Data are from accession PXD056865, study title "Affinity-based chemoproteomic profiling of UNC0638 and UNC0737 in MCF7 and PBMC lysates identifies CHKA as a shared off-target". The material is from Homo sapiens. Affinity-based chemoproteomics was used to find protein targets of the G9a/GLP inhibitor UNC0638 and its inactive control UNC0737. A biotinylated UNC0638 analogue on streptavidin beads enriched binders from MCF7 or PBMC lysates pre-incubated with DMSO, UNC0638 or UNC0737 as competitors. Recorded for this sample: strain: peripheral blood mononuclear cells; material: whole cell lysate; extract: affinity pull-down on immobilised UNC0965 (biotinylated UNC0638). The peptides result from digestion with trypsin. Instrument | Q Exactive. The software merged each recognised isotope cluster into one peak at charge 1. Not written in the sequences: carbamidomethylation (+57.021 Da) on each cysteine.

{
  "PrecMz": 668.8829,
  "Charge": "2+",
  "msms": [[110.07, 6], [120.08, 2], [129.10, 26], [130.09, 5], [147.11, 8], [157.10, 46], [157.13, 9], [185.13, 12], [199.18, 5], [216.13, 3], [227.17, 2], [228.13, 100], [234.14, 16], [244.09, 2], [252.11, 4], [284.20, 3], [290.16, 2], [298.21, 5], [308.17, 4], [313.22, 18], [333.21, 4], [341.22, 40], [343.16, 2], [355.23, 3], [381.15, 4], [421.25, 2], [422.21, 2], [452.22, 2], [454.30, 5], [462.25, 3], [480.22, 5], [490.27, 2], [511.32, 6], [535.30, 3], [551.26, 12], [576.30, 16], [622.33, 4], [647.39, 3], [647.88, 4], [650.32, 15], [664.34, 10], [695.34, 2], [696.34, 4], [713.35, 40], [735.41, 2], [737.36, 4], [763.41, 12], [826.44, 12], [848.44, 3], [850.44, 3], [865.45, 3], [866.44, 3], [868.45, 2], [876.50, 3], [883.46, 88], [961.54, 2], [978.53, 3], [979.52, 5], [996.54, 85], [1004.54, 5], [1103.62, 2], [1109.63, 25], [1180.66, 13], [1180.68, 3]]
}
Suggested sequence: QVLLNM(ox)RKYR
Certainty: low
Matched peaks: 883.46 (y6); 996.54 (y7); 1109.63 (y8); 228.13 (b2); 341.22 (b3); 454.30 (b4); 866.44 (y6-NH3); 979.52 (y7-NH3); 313.22 (a3); 199.18 (int. LL-CO); 227.17 (int. LL)